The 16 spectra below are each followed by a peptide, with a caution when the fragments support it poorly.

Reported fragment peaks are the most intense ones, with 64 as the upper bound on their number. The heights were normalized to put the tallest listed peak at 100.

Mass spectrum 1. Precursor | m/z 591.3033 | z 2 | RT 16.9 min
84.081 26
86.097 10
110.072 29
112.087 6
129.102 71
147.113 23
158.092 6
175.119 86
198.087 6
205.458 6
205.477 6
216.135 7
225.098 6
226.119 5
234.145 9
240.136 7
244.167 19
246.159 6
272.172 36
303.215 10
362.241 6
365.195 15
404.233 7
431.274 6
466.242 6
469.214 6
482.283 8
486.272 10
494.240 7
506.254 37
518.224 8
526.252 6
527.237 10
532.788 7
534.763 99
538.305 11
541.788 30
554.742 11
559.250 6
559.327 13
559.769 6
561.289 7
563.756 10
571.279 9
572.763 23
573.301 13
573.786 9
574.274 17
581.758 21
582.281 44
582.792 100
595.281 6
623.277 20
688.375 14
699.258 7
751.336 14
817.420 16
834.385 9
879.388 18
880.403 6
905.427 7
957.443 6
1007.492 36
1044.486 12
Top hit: LGH(cam)EEQQKR, probability 75%
Peaks accounted for:
y1 +R: 175.12
y2 +K: 303.22
y3 +Q: 431.27
y4 +Q: 559.33
y5 +E: 688.38
y6 +E: 817.42
y7 2+ +H(cam): 506.25
y8 2+ +G: 534.76
b3 +LGH(cam): 365.20
b4 +E: 494.24
b5 +E: 623.28
b6 +Q: 751.34
b7 +Q: 879.39
b8 +K: 1007.49
y1-NH3: 158.09
y8-NH3 2+: 526.25
a4: 466.24
a5: 595.28
parent-NH3 2+: 582.79
immonium K-NH3: 84.08
immonium L/I: 86.10
immonium H: 110.07
immonium R-NH3: 112.09

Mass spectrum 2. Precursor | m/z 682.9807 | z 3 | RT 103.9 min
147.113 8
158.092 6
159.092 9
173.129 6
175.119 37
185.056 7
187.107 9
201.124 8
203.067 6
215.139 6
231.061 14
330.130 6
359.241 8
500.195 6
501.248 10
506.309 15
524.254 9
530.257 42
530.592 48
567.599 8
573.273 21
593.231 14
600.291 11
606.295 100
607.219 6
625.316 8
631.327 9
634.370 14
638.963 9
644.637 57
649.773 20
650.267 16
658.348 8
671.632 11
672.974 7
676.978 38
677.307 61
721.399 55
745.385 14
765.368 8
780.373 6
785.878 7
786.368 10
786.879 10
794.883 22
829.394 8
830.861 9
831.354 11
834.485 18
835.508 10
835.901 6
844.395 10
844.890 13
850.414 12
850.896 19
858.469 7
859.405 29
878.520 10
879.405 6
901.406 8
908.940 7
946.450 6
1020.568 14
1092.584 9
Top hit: DDVESQFPAWISQFLAR, carrying a calcium ion in place of two protons (+37.947 Da) at an undetermined site, probability 90%
Peaks accounted for:
y1 +R: 175.12
y3 +LA: 359.24
y4 +F: 506.31
y5 +Q: 634.37
y6 +S: 721.40
y7 +I: 834.49
y8 +W: 1020.57
y14 2+: 859.41
y14 3+: 573.27
y15 2+ +V: 908.94
y15 3+: 606.30
y16 3+ +D: 644.64
b2 +DD: 231.06
b3 +V: 330.13
y1-NH3: 158.09
y14-NH3 2+: 850.90
a2: 203.07
parent-H2O 3+: 676.98
parent-NH3 3+: 677.31
immonium W: 159.09

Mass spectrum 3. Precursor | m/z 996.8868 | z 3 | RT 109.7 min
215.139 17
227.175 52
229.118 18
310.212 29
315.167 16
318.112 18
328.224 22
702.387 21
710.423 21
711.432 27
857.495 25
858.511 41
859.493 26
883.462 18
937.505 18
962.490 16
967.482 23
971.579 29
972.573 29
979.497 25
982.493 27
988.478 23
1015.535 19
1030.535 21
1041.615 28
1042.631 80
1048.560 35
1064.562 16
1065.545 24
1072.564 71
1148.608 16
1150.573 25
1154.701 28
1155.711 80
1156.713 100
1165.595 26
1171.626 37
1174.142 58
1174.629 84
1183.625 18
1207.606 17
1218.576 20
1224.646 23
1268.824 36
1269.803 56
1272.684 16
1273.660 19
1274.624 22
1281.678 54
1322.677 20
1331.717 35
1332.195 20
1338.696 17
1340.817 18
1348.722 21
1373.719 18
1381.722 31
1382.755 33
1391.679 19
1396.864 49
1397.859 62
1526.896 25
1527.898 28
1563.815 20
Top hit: LITVNTPDLVLFVGEALVGNEAVDQLVK and a sodium ion in place of a proton (+21.982 Da), position not fixed by the fragments, probability 40%
Peaks accounted for:
y9: 1015.54
y10 +G: 1072.56
y11 +V: 1171.63
y22 2+: 1174.14
y23 2+ +T: 1224.65
y24 2+ +N: 1281.68
y26 2+ +TV: 1381.72
b2 +LI: 227.18
b3 +T: 328.22
b12: 1348.72
y22-NH3 2+: 1165.60
y24-H2O 2+: 1272.68
y25-NH3 2+: 1322.68
b3-H2O: 310.21
b12-NH3: 1331.72
int. TVN: 315.17

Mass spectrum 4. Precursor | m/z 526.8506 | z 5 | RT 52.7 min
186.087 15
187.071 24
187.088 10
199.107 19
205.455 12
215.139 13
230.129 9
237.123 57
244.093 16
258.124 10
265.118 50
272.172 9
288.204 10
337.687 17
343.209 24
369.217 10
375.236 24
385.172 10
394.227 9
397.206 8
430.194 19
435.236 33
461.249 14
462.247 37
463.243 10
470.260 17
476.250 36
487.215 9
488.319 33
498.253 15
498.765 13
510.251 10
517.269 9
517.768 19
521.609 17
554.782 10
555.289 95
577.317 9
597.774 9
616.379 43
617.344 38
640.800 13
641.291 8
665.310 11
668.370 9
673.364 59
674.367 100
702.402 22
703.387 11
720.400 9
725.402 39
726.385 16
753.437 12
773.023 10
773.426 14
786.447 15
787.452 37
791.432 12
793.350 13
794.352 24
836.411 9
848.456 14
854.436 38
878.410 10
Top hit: unassigned

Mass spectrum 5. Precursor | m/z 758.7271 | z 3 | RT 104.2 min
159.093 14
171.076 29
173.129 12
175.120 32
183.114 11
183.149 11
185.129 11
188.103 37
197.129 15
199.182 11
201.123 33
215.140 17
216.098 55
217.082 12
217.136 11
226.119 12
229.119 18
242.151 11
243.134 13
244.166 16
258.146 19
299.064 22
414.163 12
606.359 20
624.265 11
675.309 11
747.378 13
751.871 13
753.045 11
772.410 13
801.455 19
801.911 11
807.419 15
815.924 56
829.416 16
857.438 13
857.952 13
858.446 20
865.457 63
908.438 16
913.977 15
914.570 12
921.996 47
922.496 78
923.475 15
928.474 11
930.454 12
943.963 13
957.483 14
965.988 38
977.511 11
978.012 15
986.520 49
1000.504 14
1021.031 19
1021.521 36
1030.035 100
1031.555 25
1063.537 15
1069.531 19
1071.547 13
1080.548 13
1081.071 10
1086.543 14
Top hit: not identified

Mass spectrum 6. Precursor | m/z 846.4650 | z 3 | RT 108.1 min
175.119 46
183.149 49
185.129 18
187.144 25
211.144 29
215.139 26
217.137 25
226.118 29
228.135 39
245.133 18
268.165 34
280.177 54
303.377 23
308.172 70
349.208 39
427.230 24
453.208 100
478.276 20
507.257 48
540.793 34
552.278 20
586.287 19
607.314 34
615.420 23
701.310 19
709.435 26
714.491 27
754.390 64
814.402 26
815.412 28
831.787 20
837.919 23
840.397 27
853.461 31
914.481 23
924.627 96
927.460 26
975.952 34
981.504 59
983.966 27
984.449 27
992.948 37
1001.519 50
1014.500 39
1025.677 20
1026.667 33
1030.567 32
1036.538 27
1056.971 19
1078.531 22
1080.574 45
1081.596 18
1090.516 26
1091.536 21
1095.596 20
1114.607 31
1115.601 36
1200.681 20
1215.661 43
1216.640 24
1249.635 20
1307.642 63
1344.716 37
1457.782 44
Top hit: H(cam)LVAEFVQVLETLSHDTLVTTK, probability 70%
Peaks accounted for:
y3 +TTK: 349.21
y8: 914.48
y9 +S: 1001.52
y10 +L: 1114.61
y11 +T: 1215.66
y12 +E: 1344.72
y13 +L: 1457.78
y18 2+: 1030.57
y20 2+ +VA: 1115.60
b2 +H(cam)L: 308.17
b4 +VA: 478.28
b5 +E: 607.31
b6 +F: 754.39
b7 +V: 853.46
b7 2+: 427.23
b8 +Q: 981.50
b9 +V: 1080.57
b9 2+: 540.79
b18-H2O 2+: 1036.54
a2: 280.18
int. LSHD: 453.21

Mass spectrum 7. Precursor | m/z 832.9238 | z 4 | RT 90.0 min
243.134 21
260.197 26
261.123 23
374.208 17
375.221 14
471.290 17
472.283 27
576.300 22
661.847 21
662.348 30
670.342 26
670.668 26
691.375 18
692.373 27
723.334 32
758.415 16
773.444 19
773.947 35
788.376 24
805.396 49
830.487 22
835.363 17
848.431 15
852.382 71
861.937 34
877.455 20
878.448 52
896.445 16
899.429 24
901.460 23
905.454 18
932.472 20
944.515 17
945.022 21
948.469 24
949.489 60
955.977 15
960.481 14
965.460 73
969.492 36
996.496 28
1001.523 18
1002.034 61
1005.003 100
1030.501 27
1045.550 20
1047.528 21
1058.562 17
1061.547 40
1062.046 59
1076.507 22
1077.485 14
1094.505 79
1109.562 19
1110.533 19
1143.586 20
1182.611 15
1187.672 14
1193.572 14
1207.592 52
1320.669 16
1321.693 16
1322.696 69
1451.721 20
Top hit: IVKPNGEKPD(-h2o)EFESGISQALLELEM(ox)NSDLK, probability 15%; alternatively IVKPNGE(-h2o)KPDEFESGISQALLELEM(ox)NSDLK, probability 10%; alternatively IVKPNGEKPDE(-h2o)FESGISQALLELEM(ox)NSDLK, probability 5%; alternatively IVKPNGEKPDEFE(-h2o)SGISQALLELEM(ox)NSDLK, probability 5%
Positional isomers that this scan does not fully resolve.
Peaks accounted for (best match):
y2 +LK: 260.20
y3 +D: 375.22
y5 +NS: 576.30
y6 +M(ox): 723.33
y7 +E: 852.38
y8 +L: 965.46
y9 +E: 1094.51
y10 +L: 1207.59
y11 +L: 1320.67
y17 2+: 932.47
b15 2+: 805.40
b16 2+ +I: 861.94
b17 2+ +S: 905.45
b18 2+ +Q: 969.49
b19 2+ +A: 1005.00
b19 3+: 670.34
b20 2+ +L: 1061.55
b22 2+ +LE: 1182.61
y7-CH4SO: 788.38
y8-CH4SO: 901.46
y9-CH4SO: 1030.50
y9-NH3: 1077.49
y10-CH4SO: 1143.59
b17-H2O 2+: 896.45
b18-H2O 2+: 960.48
b19-NH3 2+: 996.50
b21-NH3 2+: 1109.56
int. LE: 243.13
b20 2+ M+1: 1062.05

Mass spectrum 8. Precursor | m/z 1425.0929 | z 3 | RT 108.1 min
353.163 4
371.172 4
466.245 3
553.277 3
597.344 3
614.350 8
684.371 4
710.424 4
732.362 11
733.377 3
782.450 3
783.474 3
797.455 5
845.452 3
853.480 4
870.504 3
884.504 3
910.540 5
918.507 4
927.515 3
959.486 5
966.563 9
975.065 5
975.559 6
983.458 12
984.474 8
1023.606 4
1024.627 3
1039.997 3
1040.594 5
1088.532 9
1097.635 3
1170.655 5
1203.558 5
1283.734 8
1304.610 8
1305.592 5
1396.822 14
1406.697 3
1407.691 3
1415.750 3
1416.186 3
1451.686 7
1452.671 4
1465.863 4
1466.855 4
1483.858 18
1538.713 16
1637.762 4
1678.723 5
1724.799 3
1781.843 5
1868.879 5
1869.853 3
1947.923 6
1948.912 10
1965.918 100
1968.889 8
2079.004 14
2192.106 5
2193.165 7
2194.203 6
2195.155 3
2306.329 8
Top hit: KVSLADPAALGFIISPWSLLLLPSGSVSFTDENISNQDLR picked at isotope +2, probability 99%
Peaks accounted for:
y6: 732.36
y7 +I: 845.45
y8 +N: 959.49
y9 +E: 1088.53
y10 +D: 1203.56
y11 +T: 1304.61
y12 +F: 1451.69
y13 +S: 1538.71
y14 +V: 1637.76
y15 +S: 1724.80
y16 +G: 1781.84
y17 +S: 1868.88
y18 +P: 1965.92
y18 2+: 983.46
y19 +L: 2079.00
y19 2+: 1040.00
y20 +L: 2192.11
b6: 614.35
b8 +PA: 782.45
b9 +A: 853.48
b10 +L: 966.56
b12 +GF: 1170.66
b13 +I: 1283.73
b14 +I: 1396.82
b15 +S: 1483.86
b18 2+ +PWS: 927.52
b20 2+ +LL: 1040.59
b22 +LL: 2306.33
y18-H2O: 1947.92
y18-NH3: 1948.91
b15-H2O: 1465.86
b18-H2O 2+: 918.51
b19-H2O 2+: 975.07
b19-NH3 2+: 975.56
int. SPW-H2O: 353.16
int. SPW: 371.17
int. PWSLL: 597.34
int. PWSLLL: 710.42
b15-H2O M+1: 1466.86

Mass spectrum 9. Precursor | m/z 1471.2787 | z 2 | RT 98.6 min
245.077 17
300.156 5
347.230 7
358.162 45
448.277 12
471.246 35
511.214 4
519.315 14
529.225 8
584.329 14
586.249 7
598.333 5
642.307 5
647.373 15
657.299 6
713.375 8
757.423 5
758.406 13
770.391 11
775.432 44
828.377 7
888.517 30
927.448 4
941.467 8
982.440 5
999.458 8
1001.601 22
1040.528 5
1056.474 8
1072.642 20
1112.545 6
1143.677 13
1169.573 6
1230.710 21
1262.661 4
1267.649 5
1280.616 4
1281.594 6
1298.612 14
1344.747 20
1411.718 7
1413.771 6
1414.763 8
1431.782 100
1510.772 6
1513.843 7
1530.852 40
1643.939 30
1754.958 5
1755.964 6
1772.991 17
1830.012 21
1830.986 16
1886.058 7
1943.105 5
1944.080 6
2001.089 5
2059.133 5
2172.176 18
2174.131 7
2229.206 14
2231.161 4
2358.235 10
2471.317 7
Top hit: not identified

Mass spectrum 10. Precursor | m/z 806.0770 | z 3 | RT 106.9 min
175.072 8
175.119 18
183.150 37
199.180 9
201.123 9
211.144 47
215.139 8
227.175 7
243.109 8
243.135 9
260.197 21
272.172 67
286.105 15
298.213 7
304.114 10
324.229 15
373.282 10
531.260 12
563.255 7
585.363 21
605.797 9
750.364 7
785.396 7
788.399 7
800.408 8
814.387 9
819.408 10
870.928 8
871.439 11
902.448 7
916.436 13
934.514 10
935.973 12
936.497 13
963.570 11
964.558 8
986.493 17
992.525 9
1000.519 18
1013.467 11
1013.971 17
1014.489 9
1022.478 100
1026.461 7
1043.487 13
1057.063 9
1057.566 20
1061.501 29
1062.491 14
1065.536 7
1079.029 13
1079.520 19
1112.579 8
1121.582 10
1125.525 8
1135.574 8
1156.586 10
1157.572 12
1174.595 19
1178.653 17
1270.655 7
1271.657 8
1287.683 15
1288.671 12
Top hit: SSELEESLLVLPFSYVPDILK and a calcium ion in place of two protons (+37.947 Da), position not fixed by the fragments, probability 40%
Peaks accounted for:
y2 +LK: 260.20
y3 +I: 373.28
y5 +PD: 585.36
y10: 1178.65
y17 2+: 1000.52
y18 2+ +L: 1057.06
y19 2+ +E: 1121.58
b2 +SS: 175.07
b3 +E: 304.11
y19-H2O 2+: 1112.58
y20-NH3 2+: 1156.59
b3-H2O: 286.11
parent-NH3 3+: 800.41
y18 2+ M+1: 1057.57

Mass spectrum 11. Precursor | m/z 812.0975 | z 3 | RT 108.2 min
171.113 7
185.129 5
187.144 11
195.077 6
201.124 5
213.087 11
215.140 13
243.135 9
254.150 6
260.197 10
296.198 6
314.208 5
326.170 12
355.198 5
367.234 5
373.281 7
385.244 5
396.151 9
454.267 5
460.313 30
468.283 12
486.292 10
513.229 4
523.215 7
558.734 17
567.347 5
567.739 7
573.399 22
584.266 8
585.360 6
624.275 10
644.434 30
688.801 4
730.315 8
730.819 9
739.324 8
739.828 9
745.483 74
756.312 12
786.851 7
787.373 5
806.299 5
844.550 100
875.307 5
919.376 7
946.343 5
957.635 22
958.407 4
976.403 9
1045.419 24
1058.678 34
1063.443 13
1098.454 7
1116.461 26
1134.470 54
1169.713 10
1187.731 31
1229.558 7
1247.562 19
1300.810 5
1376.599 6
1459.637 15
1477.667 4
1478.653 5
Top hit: AVSDASAGD(-h2o)YGSAIETLVTAISLIK, probability 35%; alternatively AVSD(-h2o)ASAGDYGSAIETLVTAISLIK, probability 25%; alternatively AVS(-h2o)DASAGDYGSAIETLVTAISLIK, probability 10%; alternatively AVSDAS(-h2o)AGDYGSAIETLVTAISLIK, probability 10%
Positional isomers that this scan does not fully resolve.
Peaks accounted for (best match):
y2 +IK: 260.20
y3 +L: 373.28
y3 2+: 187.14
y4 +S: 460.31
y5 +I: 573.40
y6 +A: 644.43
y7 +T: 745.48
y8 +V: 844.55
y9 +L: 957.64
y10 +T: 1058.68
y11 +E: 1187.73
y12 +I: 1300.81
b2 +AV: 171.11
b9: 756.31
b10 +Y: 919.38
b11 +G: 976.40
b12 +S: 1063.44
b13 +A: 1134.47
b14 +I: 1247.56
b15 +E: 1376.60
y6-NH3 2+: 314.21
y11-H2O: 1169.71
y11-H2O 2+: 585.36
b6-H2O: 513.23
b7-H2O: 584.27
b12-H2O: 1045.42
b13-H2O: 1116.46
b16-H2O: 1459.64
int. AI: 185.13
int. VT: 201.12
int. TL: 215.14
int. IE: 243.14
int. LVTA: 385.24

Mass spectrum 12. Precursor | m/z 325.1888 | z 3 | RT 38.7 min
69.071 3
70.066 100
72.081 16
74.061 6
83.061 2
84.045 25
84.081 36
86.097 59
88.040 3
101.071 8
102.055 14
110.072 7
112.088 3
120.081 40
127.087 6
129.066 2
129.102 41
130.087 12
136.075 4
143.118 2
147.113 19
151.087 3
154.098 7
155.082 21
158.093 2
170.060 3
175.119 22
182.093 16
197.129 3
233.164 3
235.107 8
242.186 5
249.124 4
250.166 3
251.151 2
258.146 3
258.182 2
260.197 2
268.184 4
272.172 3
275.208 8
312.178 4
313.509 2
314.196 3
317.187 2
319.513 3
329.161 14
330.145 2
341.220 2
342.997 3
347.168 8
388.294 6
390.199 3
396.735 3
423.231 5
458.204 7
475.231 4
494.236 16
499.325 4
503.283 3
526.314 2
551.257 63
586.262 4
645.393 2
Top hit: QAFE(-h2o)QIKK, probability 90%
Peaks accounted for:
y1 +K: 147.11
y1 2+: 74.06
y2 +K: 275.21
y3 +I: 388.29
y5 2+ +E(-h2o)Q: 314.20
b3 +QAF: 347.17
b4 +E(-h2o): 458.20
b5 +Q: 586.26
y1-H2O: 129.10
y1-NH3: 130.09
y2-NH3: 258.18
y4-NH3: 499.33
y4-NH3 2+: 250.17
b2-H2O: 182.09
b3-H2O: 329.16
b3-NH3: 330.15
a1: 101.07
parent-NH3 3+: 319.51
immonium Q-NH3: 84.05
immonium K-NH3: 84.08
immonium L/I: 86.10
immonium F: 120.08

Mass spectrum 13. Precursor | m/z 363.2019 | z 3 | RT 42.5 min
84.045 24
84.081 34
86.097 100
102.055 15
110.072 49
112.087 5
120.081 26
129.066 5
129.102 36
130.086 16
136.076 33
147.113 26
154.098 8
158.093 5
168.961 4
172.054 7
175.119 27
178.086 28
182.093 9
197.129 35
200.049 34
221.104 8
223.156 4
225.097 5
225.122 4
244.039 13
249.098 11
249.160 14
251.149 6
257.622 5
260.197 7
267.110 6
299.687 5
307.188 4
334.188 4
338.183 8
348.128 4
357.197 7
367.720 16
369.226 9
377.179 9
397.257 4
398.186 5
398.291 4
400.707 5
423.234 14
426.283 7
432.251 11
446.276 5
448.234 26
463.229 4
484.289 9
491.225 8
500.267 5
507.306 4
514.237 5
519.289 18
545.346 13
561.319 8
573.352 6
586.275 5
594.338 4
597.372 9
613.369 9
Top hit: ELE(-h2o)HLSHIK, probability 85%; alternatively E(-h2o)LEHLSHIK, probability 5%
Positional isomers that this scan does not fully resolve.
Peaks accounted for (best match):
y1 +K: 147.11
y2 +I: 260.20
y3 +H: 397.26
y4 +S: 484.29
y5 +L: 597.37
y6 2+ +H: 367.72
y7 2+ +E(-h2o): 423.23
b4: 491.23
y1-H2O: 129.10
y1-NH3: 130.09
b2-H2O: 225.12
a1: 102.06
a4: 463.23
parent-H2O 3+: 357.20
int. HLS: 338.18
immonium E-H2O: 84.05
immonium K-NH3: 84.08
immonium L/I: 86.10
immonium H: 110.07

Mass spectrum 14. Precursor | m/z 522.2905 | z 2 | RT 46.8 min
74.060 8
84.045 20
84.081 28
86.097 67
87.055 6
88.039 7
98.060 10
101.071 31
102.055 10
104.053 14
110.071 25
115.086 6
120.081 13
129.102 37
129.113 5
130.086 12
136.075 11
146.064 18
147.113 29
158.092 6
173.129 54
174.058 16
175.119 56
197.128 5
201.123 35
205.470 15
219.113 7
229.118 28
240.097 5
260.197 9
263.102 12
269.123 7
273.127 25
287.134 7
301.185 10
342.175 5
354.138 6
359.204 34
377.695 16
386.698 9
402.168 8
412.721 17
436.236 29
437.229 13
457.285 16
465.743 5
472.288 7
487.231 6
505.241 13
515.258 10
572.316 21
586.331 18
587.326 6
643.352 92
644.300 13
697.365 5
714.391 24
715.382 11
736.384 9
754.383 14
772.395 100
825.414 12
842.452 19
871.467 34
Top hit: SLQQNLPSR picked at isotope +1, probability 99%
Peaks accounted for:
y1 +R: 175.12
y3 +PS: 359.20
y4 +L: 472.29
y5 +N: 586.33
y6 +Q: 714.39
y7 +Q: 842.45
b2 +SL: 201.12
y1-NH3: 158.09
y3-NH3: 342.18
y6-NH3: 697.37
y7-H2O 2+: 412.72
a2: 173.13
a3: 301.19
immonium Q-NH3: 84.05
immonium L/I: 86.10
immonium N: 87.06
immonium Q: 101.07
immonium R: 129.11

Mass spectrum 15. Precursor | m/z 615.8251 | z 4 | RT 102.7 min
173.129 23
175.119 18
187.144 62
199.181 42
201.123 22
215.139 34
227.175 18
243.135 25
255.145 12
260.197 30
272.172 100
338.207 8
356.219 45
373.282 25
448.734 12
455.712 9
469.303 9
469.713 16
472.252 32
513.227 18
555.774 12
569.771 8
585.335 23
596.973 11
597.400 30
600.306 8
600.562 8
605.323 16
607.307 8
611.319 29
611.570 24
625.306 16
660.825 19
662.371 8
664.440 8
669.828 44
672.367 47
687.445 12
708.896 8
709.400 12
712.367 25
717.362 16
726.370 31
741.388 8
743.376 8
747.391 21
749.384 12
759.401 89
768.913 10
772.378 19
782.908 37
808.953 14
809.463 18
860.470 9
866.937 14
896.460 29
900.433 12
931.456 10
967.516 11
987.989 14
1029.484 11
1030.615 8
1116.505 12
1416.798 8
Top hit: TLLEGSGLESIISIIHSSLAEPR, carrying a potassium ion in place of a proton (+37.956 Da) at an undetermined site, probability 40%
Peaks accounted for:
y1 +R: 175.12
y2 +P: 272.17
y4 +AE: 472.25
y5 +L: 585.34
y6 +S: 672.37
y7 +S: 759.40
y8 +H: 896.46
y8 2+: 448.73
y21 3+: 749.38
b2 +TL: 215.14
y2-NH3: 255.15
y7-H2O: 741.39
a2: 187.14
parent-H2O 4+: 611.32
parent-NH3 4+: 611.57
int. SI-CO: 173.13
int. LL-CO: 199.18
int. SI: 201.12
int. LL: 227.18
int. LE: 243.14
int. LLE-H2O: 338.21
int. LLE: 356.22

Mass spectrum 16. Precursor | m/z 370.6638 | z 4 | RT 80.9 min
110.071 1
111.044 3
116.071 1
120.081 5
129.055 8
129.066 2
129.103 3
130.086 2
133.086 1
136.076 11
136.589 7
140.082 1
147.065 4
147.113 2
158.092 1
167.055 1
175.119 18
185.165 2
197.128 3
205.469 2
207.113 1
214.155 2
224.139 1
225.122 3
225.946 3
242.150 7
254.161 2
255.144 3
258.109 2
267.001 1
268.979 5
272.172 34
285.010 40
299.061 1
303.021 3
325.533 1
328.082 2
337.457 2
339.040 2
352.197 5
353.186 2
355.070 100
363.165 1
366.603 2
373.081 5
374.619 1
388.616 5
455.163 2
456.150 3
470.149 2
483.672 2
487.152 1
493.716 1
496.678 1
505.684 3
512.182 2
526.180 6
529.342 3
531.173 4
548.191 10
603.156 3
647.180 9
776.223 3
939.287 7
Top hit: TFNMDEYVGLPR + a potassium ion in place of a proton (+37.956 Da) (site open), probability 90%
Peaks accounted for:
y1 +R: 175.12
y2 +P: 272.17
y2 2+: 136.59
y8 2+: 493.72
b3 +TFN: 363.17
b5 +MD(k): 647.18
b6 +E: 776.22
b7 +Y: 939.29
y1-NH3: 158.09
y2-H2O: 254.16
y2-NH3: 255.14
immonium F: 120.08
immonium Y: 136.08

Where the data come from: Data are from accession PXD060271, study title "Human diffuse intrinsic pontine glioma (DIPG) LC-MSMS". Source species: Homo sapiens. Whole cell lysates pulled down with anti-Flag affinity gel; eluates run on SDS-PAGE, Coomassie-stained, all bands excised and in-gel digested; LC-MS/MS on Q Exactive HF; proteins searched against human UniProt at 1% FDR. Enzymatic digestion was performed using trypsin. Instrument and fragmentation method: Q Exactive HF, HCD.